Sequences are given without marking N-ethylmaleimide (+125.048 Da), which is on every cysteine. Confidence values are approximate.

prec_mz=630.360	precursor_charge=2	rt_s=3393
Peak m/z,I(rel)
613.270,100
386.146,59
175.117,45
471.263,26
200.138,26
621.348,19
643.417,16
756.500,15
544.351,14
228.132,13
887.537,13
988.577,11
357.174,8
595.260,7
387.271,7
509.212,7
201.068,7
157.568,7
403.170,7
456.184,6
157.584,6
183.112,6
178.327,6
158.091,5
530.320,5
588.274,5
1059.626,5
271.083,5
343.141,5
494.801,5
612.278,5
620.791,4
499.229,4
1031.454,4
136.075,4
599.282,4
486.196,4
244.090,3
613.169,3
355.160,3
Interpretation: EAATMLVGALRK (0.99)
Modifications: none; Calculated monoisotopic mass: 1258.7067 Da; Neutral mass: 1258.705 Da; Cleavage: one end was not made by the enzyme
Peaks accounted for:
mz,ion
228.132,int VGA
355.160,b4-H2O+
486.196,b5-H2O+
494.801,y9++
530.320,y10++
544.351,y5+
599.282,b6-H2O+
621.348,parent-H2O++
643.417,y6+
756.500,y7+
887.537,y8+
988.577,y9+
1059.626,y10+

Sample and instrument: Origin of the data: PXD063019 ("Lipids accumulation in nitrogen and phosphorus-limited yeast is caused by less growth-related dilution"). Organisms in this study: Yarrowia lipolytica and Rhodotorula toruloides. Experimental condition: strain: IFO0880; material: cells; method: label-free data-dependent acquisition, Orbitrap Fusion Lumos. The enzyme used for digestion was trypsin. Fragmentation was done with HCD.